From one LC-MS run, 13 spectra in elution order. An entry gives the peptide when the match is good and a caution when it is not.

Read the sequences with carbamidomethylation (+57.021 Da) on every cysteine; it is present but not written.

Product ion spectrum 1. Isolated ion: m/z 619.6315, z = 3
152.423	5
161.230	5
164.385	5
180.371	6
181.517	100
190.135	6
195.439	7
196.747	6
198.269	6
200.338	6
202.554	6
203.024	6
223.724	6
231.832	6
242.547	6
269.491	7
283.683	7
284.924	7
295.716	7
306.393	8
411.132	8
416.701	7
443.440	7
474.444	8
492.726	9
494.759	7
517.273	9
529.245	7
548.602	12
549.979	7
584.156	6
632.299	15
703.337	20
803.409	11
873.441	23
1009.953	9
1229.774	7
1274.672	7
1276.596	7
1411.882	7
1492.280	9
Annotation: 517.273 y5 | 632.299 y6 | 703.337 y7 | 873.441 y9 | 492.726 b8²⁺
Leading candidate: VDEM(+15.99)EKHVAVADAEAAR, probability 90%
Mods: oxidation on M4; Order taken from the database: V1-V8, A9-V10, A13-R17

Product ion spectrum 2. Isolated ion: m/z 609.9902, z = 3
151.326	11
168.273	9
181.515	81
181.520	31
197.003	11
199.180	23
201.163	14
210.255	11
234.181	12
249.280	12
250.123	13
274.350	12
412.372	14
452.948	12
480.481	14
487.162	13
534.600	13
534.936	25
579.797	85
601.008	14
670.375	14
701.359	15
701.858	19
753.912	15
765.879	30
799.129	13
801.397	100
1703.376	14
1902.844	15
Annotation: 579.797 y10²⁺ | 701.359 y12²⁺ | 765.879 y13²⁺ | 801.397 y14²⁺ | 534.600 y14³⁺ | 670.375 b6 | 199.180 a2 | 534.936 y14³⁺ isotope | 701.858 y12²⁺ isotope
Leading candidate: LLAEKDLRDAQAEEAR, probability 90%
Mods: none; Order taken from the database: K5-D6, L7-R16

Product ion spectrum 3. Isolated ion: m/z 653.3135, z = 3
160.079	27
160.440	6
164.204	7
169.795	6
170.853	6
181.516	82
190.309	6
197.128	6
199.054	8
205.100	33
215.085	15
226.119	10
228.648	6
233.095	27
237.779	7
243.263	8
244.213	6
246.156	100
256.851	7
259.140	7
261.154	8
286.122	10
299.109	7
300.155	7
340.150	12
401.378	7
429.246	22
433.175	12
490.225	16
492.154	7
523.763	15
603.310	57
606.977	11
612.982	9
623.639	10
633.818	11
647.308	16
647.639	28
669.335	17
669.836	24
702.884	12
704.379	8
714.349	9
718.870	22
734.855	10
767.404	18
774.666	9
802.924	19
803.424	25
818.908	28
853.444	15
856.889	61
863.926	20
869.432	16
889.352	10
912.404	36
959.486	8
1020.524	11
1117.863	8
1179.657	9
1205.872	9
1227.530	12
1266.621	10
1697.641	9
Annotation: 246.156 y2 | 490.225 y4 | 603.310 y5 | 959.486 y8 | 523.763 y9²⁺ | 340.150 b3 | 912.404 b8 | 1227.530 b11 | 734.855 b13²⁺ | 856.889 b15²⁺ | 197.128 a2 | 647.308 precursor-H2O³⁺ | 647.639 precursor-NH3³⁺ | 300.155 internal-LDA
Leading candidate: (-17.03)-QLDAERTDSNNKLEDAR, probability 90%
Mods: cyclisation to pyroglutamate on the N-terminus; Order taken from the database: Q1-D3, A4-D8, E14-D15, A16-R17

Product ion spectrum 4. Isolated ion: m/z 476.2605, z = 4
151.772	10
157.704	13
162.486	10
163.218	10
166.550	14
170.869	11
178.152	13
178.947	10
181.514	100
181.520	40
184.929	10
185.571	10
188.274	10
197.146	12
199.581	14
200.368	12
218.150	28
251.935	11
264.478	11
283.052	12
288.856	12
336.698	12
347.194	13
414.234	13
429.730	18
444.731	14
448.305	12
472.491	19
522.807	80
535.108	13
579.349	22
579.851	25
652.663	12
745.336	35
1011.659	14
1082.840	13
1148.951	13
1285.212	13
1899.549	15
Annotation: 218.150 y2 | 522.807 y11²⁺ | 579.349 y12²⁺ | 745.336 b6 | 579.851 y12²⁺ isotope
Leading candidate: RPTM(+15.99)DQILASAAVASRAK, probability 60%

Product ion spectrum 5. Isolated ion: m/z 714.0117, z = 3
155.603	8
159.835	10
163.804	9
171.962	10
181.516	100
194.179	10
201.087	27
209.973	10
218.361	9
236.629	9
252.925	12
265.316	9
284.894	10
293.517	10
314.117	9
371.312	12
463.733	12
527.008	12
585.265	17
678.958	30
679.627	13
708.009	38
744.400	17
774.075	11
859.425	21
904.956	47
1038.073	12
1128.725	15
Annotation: 744.400 y6 | 859.425 y7 | 904.956 y15²⁺ | 201.087 b2 | 314.117 b3-H2O | 708.009 precursor-H2O³⁺
Leading candidate: EAMPGRYPEHLDQAELQR, probability 60%

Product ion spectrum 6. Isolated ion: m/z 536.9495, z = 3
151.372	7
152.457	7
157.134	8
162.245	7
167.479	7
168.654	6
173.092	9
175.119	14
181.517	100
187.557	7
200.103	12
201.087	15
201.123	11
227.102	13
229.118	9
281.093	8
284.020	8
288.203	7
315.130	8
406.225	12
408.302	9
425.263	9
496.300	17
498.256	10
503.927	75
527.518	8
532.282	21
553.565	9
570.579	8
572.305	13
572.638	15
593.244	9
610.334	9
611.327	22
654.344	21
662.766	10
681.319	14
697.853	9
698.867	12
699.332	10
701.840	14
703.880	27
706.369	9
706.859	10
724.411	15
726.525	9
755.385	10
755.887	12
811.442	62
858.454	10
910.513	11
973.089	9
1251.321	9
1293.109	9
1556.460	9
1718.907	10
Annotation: 175.119 y1 | 288.203 y2 | 425.263 y3 | 496.300 y4 | 611.327 y5 | 724.411 y6 | 811.442 y7 | 406.225 y7²⁺ | 910.513 y8 | 706.859 y13²⁺ | 755.385 y14²⁺ | 503.927 y14³⁺ | 699.332 b7 | 697.853 y13-H2O²⁺ | 681.319 b7-H2O | 755.887 y14²⁺ isotope
Leading candidate: VPESAQSVSLDAHIR, probability 99%
Mods: none; Order taken from the database: E3-S7

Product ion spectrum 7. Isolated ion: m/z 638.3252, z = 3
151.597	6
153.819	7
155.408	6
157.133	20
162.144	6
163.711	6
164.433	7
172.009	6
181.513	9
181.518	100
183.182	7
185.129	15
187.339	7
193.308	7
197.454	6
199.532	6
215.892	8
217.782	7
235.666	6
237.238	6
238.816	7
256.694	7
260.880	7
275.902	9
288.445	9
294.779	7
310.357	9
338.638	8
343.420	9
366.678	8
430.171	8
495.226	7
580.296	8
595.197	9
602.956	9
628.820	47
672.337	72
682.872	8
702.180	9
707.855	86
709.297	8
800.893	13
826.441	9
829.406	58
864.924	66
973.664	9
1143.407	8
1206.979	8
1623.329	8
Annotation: 580.296 y12²⁺ | 628.820 y13²⁺ | 672.337 y14²⁺ | 707.855 y15²⁺ | 800.893 y16²⁺ | 829.406 y17²⁺ | 864.924 y18²⁺ | 185.129 b2 | 157.133 a2
Leading candidate: AIAGWASPSGGAEEAAVGRR, probability 90%
Mods: none; Order taken from the database: A1-I2, S9-R20

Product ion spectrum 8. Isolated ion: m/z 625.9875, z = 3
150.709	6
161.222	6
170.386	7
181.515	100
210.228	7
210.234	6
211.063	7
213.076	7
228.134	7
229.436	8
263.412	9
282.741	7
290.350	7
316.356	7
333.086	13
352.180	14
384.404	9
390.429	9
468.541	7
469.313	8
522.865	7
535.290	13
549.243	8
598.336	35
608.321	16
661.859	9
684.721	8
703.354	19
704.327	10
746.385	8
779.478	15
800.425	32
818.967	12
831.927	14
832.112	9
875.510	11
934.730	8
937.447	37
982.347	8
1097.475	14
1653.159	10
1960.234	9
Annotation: 535.290 y5 | 937.447 y9 | 1097.475 y10 | 549.243 y10²⁺ | 704.327 y14²⁺ | 228.134 b2 | 469.313 b4 | 779.478 b8
Leading candidate: LNKLPAAACGDMVMASVK, probability 90%
Mods: only the fixed ones; Order taken from the database: L1-N2, K3-L4, P5-A8, G10-V13, M14-K18

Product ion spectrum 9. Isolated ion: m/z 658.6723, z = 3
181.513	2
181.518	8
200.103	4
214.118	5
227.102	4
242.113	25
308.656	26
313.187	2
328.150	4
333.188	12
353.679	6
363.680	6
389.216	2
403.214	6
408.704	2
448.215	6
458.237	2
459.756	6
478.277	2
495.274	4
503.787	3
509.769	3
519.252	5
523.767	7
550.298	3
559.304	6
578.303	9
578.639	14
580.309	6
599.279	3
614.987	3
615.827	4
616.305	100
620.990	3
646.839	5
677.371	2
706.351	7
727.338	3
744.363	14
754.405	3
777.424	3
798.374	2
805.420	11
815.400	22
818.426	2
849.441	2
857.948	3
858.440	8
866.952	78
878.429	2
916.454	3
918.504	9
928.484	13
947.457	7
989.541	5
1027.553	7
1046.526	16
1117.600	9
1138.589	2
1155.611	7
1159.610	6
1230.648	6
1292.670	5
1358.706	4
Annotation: 333.188 y3 | 448.215 y4 | 519.252 y5 | 616.305 y6 | 308.656 y6²⁺ | 744.363 y7 | 815.400 y8 | 928.484 y9 | 1027.553 y10 | 1155.611 y11 | 1292.670 y12 | 646.839 y12²⁺ | 818.426 y15²⁺ | 866.952 y16²⁺ | 578.303 y16³⁺ | 620.990 y17³⁺ | 242.113 b2 | 947.457 b8 | 1046.526 b9 | 523.767 b9²⁺ | 1159.610 b10 | 580.309 b10²⁺ | 1230.648 b11 | 615.827 b11²⁺ | 1358.706 b12 | 599.279 y6-NH3 | 727.338 y7-NH3 | 363.680 y7-H2O²⁺ | 798.374 y8-NH3 | 1138.589 y11-NH3 | 857.948 y16-H2O²⁺ | 858.440 y16-NH3²⁺ | 214.118 a2 | 200.103 internal-AQ | 227.102 internal-PE | 313.187 internal-LAQ | 328.150 internal-PET | 478.277 internal-LHQV | 706.351 internal-PETLHQ | 578.639 y16³⁺ isotope
Leading candidate: (+42.01)-AQPETLHQVLAQPADASR, probability 99%
Mods: acetylation on the N-terminus; Order taken from the database: E4-L6, A16-R18

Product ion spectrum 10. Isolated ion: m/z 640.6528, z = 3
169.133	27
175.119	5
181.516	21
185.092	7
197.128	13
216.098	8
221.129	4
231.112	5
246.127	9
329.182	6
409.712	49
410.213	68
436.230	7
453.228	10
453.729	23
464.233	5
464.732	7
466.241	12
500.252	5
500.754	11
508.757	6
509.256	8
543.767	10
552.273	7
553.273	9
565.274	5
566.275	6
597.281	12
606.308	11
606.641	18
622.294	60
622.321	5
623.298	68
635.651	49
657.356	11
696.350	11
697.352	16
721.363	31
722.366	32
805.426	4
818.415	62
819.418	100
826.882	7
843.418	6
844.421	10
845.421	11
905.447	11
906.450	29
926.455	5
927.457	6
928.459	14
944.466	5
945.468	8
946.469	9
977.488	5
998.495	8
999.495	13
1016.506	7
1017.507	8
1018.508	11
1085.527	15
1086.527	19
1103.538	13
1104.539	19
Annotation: 175.119 y1 | 436.230 y3 | 565.274 y4 | 622.294 y5 | 721.363 y6 | 818.415 y7 | 409.712 y7²⁺ | 905.447 y8 | 453.228 y8²⁺ | 216.098 b2 | 329.182 b3 | 466.241 b4 | 597.281 b5 | 696.350 b6 | 843.418 b7 | 944.466 b8 | 844.421 y15-NH3²⁺ | 926.455 b8-H2O | 927.457 b8-H2O isotope
Leading candidate: TNLHMVFTASPVGENFR, probability 99%
Mods: none; Order taken from the database: T1-N2, N15-F16

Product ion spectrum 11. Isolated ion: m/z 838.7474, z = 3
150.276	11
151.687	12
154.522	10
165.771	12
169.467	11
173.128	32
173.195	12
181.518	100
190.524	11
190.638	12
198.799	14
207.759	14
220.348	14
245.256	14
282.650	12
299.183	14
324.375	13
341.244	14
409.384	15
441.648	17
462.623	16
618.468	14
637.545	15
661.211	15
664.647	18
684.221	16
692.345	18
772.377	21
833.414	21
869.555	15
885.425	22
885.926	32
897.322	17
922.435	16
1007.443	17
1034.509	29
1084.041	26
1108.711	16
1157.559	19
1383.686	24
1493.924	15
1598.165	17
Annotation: 1383.686 y12 | 692.345 y12²⁺ | 885.425 y15²⁺ | 1034.509 y18²⁺ | 1084.041 y19²⁺ | 1157.559 y20²⁺ | 173.128 a2 | 885.926 y15²⁺ isotope
Leading candidate: TVM(+15.99)VANIWAEPSHNEETLSTLR, probability 60%

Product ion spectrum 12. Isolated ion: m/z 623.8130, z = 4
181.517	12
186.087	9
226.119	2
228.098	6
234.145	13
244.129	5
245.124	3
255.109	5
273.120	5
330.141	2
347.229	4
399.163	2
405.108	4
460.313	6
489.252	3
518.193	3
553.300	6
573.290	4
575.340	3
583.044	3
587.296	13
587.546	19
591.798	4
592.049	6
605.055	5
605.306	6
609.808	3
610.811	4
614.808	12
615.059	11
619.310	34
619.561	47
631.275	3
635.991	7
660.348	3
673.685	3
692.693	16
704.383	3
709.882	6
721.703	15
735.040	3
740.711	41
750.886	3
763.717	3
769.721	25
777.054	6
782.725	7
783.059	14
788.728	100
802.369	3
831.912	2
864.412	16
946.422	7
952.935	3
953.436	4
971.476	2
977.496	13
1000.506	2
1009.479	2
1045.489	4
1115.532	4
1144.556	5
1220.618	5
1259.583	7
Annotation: 234.145 y2 | 347.229 y3 | 460.313 y4 | 575.340 y5 | 704.383 y6 | 864.412 y7 | 977.496 y8 | 489.252 y8²⁺ | 553.300 y9²⁺ | 1220.618 y10 | 610.811 y10²⁺ | 660.348 y11²⁺ | 709.882 y12²⁺ | 831.912 y14²⁺ | 635.991 y16³⁺ | 673.685 y17³⁺ | 692.693 y18³⁺ | 721.703 y19³⁺ | 740.711 y20³⁺ | 769.721 y21³⁺ | 788.728 y22³⁺ | 591.798 y22⁴⁺ | 186.087 b3 | 273.120 b4 | 330.141 b5 | 255.109 b4-H2O | 399.163 b6-H2O | 245.124 a4 | 619.310 precursor-H2O⁴⁺ | 619.561 precursor-NH3⁴⁺ | 244.129 internal-DK | 405.108 internal-CED | 518.193 internal-ICED | 592.049 y22⁴⁺ isotope
Leading candidate: GAGSGSGLSREDVVDKICEDLLSK, probability 99%
Mods: only the fixed ones; Order taken from the database: G1-A2, S9-R10, E11-D12, S23-K24

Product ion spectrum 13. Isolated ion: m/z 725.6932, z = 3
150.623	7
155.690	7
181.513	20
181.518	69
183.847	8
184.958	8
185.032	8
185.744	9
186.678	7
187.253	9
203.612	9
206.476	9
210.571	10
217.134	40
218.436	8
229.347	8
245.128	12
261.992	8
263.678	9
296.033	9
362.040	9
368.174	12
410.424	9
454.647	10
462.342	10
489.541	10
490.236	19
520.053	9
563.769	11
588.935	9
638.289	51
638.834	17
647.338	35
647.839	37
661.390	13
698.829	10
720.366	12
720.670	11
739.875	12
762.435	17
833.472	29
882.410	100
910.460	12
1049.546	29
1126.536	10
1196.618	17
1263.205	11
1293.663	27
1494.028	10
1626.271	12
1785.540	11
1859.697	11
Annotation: 661.390 y6 | 762.435 y7 | 833.472 y8 | 1049.546 y10 | 1196.618 y11 | 1293.663 y12 | 647.338 y12²⁺ | 638.289 b7 | 368.174 b8²⁺ | 882.410 b9 | 490.236 b10²⁺ | 1126.536 b11 | 563.769 b11²⁺ | 217.134 internal-PF-CO | 245.128 internal-PF | 647.839 y12²⁺ isotope
Leading candidate: HSAGDLGPFPFSEATSVQSLK, probability 90%
Mods: none; Order taken from the database: H1-G7, S12-E13, S16-K21

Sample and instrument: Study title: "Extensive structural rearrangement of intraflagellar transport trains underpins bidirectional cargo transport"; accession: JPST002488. Sample: Chlamydomonas reinhardtii. Deciliated cilia cross-linked in situ with 1 mM DSSO, acetone precipitated, reduced, alkylated, digested with trypsin/LysC, C18 desalted, fractionated by Superdex 30 size exclusion chromatography; Orbitrap Eclipse LC-MS with FAIMS at several compensation voltages. Experimental condition: strain: CC-4422 (dhc1b-3, mt+); genotype: dhc1b-3 temperature-sensitive dynein-2 heavy chain mutant; material: cilia; treatment: 34 °C for 10 hours, in situ DSSO cross-linking; medium: Tris-acetate-phosphate (TAP); extract: DSSO cross-linked peptides, size exclusion chromatography fraction; fraction: SEC C4. Cleavage enzyme: trypsin. The instrument used was Orbitrap Eclipse.